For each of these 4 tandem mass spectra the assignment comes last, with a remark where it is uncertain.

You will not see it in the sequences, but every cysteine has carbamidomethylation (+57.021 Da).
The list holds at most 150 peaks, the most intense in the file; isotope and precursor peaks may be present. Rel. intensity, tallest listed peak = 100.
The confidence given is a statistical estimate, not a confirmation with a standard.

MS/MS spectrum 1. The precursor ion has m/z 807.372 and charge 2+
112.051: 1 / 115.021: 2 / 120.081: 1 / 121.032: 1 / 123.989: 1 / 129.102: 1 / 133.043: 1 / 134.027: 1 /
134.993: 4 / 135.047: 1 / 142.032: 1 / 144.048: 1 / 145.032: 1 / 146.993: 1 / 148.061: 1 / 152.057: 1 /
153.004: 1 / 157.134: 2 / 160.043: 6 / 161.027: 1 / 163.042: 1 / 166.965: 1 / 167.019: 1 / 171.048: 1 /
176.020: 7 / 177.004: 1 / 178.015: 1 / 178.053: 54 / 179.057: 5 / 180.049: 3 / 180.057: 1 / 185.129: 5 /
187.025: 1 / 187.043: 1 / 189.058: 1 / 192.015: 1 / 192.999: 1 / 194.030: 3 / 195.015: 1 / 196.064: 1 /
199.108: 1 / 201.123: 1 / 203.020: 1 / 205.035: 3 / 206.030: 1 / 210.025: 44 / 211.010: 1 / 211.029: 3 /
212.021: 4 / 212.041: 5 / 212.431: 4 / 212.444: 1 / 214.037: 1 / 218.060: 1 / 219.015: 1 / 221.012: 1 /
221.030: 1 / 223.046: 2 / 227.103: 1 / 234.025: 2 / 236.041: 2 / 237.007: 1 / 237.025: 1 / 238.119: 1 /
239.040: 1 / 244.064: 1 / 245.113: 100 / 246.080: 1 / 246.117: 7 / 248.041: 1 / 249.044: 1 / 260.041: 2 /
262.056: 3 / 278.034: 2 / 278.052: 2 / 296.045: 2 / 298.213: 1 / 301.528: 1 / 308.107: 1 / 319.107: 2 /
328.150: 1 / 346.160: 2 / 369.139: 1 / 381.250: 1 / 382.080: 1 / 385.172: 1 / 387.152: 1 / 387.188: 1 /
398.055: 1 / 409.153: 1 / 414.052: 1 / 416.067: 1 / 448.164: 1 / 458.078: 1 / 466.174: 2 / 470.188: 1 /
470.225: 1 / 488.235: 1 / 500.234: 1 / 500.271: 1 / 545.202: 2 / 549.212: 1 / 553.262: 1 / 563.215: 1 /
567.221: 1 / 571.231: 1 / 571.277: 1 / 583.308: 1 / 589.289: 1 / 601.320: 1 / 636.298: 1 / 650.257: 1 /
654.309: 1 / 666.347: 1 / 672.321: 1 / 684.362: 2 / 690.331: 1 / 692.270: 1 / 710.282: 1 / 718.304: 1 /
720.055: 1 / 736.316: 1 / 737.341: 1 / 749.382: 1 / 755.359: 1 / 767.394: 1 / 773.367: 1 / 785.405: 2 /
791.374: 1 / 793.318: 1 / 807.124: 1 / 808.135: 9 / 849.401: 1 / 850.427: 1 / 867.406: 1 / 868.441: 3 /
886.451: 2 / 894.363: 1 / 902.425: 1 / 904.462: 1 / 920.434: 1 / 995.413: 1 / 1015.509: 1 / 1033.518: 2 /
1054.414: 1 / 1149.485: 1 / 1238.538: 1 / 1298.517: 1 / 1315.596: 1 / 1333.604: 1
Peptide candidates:
1. IAISDTTTTFCGTPE | 0.90
Fragment assignments: {"120.081": "F immonium", "133.043": "C(cam) immonium", "148.061": "y1", "157.134": "a2", "185.129": "b2", "227.103": "y2-H2O", "245.113": "y2", "246.117": "y2 isotope", "298.213": "b3", "319.107": "int. CGT", "328.150": "y3-H2O", "346.160": "y3", "385.172": "y4-H2O", "387.188": "int. AISD", "409.153": "int. TFC", "466.174": "int. TFCG", "500.271": "b5", "545.202": "y5-H2O", "563.215": "y5", "583.308": "b6-H2O", "601.320": "b6", "684.362": "b7-H2O", "692.270": "y6-H2O", "710.282": "y6", "785.405": "b8-H2O", "793.318": "y7-H2O", "886.451": "b9-H2O", "894.363": "y8-H2O", "904.462": "b9", "995.413": "y9-H2O", "1033.518": "b10-H2O", "1298.517": "y12-H2O"}

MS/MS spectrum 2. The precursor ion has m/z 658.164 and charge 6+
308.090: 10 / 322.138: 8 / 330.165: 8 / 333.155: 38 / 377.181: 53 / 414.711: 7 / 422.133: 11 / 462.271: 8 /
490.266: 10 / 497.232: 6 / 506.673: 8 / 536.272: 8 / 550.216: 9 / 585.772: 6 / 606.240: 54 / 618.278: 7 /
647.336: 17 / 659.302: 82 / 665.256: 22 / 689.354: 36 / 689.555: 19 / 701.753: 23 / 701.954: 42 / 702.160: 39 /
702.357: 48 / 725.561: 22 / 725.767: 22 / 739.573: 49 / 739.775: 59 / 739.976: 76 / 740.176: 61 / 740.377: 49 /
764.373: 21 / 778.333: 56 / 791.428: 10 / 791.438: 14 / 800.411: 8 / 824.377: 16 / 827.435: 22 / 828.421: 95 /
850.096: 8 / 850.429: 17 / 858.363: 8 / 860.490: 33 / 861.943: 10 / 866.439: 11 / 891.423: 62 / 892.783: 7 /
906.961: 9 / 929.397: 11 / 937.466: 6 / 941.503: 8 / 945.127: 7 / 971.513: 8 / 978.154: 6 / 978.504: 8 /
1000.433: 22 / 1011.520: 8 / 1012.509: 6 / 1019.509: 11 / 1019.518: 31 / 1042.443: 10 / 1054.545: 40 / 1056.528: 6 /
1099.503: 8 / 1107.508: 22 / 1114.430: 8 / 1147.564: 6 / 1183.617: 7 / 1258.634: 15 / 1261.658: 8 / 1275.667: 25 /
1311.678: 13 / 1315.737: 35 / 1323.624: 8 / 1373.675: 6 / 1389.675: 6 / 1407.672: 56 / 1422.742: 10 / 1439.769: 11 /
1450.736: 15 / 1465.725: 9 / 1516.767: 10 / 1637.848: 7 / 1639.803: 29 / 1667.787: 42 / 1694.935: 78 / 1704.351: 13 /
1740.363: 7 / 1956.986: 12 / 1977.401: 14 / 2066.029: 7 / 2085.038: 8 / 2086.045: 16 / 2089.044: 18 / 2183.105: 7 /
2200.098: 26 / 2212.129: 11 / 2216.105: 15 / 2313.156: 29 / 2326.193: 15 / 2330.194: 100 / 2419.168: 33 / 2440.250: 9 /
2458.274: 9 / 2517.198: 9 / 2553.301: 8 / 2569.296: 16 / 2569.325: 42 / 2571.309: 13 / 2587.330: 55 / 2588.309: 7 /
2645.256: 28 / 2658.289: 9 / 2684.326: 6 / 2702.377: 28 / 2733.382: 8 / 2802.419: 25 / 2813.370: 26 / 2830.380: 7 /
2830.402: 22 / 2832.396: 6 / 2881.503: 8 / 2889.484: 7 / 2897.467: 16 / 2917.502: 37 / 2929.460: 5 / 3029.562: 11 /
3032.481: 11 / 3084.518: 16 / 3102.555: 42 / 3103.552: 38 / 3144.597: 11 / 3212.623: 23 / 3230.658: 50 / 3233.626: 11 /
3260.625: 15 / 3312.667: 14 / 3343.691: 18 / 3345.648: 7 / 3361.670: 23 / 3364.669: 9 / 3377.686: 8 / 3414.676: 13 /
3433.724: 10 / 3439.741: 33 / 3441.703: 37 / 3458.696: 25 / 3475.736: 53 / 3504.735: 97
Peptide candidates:
1. SYAFNMKATVEDEKLQGK(me3)INDEDKQKILDKCNE | 0.60
2. SYAFNMKATVEDEK(me3)LQGKINDEDKQKILDKCNE | 0.15
Fragment assignments for the leading candidate: {"322.138": "b3", "330.165": "int. TVE", "333.155": "int. AFN", "422.133": "y3", "665.256": "y5", "778.333": "y6", "824.377": "b7-H2O", "891.423": "y7", "1019.518": "y8", "1147.564": "y9", "1258.634": "y10-NH3", "1275.667": "y10", "1373.675": "y11-NH3", "1407.672": "y23-NH3++", "1465.725": "y24++", "2066.029": "b18-NH3", "2089.044": "y17", "2200.098": "y18-NH3", "2313.156": "y19-NH3", "2330.194": "y19", "2440.250": "y20-H2O", "2458.274": "y20", "2569.325": "y21-H2O", "2587.330": "y21", "2684.326": "y22-H2O", "2702.377": "y22", "2813.370": "y23-H2O", "3084.518": "y26-H2O", "3102.555": "y26", "3103.552": "y26 isotope", "3212.623": "y27-H2O", "3230.658": "y27", "3343.691": "y28-H2O", "3361.670": "y28", "3377.686": "b29-NH3", "3458.696": "y29-NH3", "3475.736": "y29"}

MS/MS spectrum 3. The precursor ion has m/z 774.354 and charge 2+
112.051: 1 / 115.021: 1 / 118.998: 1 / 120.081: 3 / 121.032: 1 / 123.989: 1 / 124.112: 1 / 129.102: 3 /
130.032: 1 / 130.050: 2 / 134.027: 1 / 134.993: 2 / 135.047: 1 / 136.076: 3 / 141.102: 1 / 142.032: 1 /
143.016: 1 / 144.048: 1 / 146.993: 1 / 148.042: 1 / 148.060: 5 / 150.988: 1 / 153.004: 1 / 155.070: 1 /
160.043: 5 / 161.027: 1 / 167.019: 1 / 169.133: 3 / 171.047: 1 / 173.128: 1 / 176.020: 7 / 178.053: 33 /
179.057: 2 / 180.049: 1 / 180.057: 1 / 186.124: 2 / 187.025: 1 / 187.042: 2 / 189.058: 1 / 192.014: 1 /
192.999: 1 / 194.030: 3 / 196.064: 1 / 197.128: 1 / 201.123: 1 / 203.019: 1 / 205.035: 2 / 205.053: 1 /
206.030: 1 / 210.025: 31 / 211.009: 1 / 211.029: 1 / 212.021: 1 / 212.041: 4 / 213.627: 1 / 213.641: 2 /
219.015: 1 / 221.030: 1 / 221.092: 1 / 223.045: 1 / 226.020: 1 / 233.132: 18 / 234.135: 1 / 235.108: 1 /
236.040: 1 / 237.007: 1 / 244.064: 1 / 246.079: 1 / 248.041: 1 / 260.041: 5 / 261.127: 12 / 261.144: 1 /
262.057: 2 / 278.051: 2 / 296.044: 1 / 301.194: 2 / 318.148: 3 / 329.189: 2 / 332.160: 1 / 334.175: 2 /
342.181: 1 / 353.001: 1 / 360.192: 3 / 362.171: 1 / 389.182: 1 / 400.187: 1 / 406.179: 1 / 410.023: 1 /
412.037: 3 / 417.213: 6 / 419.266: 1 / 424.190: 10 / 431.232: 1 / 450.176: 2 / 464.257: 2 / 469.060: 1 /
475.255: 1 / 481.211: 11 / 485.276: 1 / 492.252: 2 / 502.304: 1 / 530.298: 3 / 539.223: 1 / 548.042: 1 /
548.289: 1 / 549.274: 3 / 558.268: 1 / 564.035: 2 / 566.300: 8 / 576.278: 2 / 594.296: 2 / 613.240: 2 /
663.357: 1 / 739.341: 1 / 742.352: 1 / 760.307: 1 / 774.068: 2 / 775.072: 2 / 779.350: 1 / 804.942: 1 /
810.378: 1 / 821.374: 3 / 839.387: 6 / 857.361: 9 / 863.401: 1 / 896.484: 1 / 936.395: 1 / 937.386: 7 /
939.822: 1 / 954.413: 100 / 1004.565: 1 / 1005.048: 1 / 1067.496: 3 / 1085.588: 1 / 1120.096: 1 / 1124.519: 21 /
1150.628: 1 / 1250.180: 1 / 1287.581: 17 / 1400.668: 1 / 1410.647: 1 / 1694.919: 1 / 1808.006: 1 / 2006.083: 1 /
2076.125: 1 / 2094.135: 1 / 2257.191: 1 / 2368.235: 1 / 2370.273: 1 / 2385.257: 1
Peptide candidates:
1. M(ox)LYGLPPFYCRD | 0.99
Fragment assignments: {"120.081": "F immonium", "136.076": "Y immonium", "197.128": "b2-CH4SO", "221.092": "int. YG", "233.132": "a2", "234.135": "a2 isotope", "261.127": "b2", "334.175": "int. LYG", "342.181": "int. PPF", "360.192": "b3-CH4SO", "406.179": "b3-H2O", "417.213": "b4-CH4SO", "424.190": "b3", "431.232": "int. YGLP", "450.176": "y3", "481.211": "b4", "530.298": "b5-CH4SO", "566.300": "a5", "594.296": "b5", "613.240": "y4", "742.352": "prec-CH4SO++", "760.307": "y5", "821.374": "int. PPFYCR", "857.361": "y6", "936.395": "y7-H2O", "937.386": "y7-NH3", "954.413": "y7", "1067.496": "y8", "1124.519": "y9", "1287.581": "y10", "1400.668": "y11"}

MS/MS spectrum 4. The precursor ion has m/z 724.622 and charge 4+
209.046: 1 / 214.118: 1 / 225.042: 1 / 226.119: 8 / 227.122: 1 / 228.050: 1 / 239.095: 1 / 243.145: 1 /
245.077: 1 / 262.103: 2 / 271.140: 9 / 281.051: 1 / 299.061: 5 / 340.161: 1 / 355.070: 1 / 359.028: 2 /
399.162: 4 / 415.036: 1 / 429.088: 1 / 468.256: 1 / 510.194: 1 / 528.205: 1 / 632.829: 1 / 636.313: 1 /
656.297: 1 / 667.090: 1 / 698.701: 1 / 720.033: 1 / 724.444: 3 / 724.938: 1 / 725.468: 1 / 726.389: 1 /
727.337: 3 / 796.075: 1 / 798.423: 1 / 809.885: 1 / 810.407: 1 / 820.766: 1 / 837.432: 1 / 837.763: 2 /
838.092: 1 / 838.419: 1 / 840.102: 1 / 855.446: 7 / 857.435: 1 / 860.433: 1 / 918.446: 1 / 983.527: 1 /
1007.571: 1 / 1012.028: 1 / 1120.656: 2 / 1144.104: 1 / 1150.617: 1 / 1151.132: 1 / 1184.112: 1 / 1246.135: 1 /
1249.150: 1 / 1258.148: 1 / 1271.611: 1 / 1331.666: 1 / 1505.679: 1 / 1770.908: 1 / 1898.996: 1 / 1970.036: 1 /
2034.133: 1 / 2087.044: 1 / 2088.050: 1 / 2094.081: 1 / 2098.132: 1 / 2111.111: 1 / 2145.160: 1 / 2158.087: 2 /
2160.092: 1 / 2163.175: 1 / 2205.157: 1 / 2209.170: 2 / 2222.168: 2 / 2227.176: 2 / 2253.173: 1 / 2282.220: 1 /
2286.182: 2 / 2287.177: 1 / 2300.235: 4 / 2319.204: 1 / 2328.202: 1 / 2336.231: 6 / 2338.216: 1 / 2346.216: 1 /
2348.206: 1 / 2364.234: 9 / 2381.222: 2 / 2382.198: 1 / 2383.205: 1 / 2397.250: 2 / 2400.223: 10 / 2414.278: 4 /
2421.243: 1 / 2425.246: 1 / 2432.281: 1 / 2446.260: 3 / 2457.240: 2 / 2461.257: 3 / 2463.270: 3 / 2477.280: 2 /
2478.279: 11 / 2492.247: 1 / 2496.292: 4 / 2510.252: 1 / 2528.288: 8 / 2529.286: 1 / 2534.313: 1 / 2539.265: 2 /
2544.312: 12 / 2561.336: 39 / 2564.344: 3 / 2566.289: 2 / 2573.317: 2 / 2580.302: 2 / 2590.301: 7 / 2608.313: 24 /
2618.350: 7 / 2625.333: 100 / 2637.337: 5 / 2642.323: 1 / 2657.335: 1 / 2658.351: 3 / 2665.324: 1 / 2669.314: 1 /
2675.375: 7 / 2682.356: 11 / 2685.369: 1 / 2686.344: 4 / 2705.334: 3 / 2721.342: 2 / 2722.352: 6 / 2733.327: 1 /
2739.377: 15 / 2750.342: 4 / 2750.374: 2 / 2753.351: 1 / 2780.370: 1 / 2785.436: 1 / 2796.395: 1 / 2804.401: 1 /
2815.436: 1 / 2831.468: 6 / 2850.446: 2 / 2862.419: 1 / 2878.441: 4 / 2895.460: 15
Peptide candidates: unidentified

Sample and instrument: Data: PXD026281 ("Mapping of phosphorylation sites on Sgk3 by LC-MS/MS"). This sample is of Homo sapiens origin. Affinity- and ion-exchange-purified Sgk3 was reduced, alkylated with iodoacetamide, digested with GluC in urea/ammonium bicarbonate, and desalted on C18 stagetips. Nano-LC on a C18 column with a 60 min gradient, then data-dependent HCD on a Q Exactive HF or HF-X. Protease for the digest: Glu-C. Note that fragments of known charge are reported as if singly charged.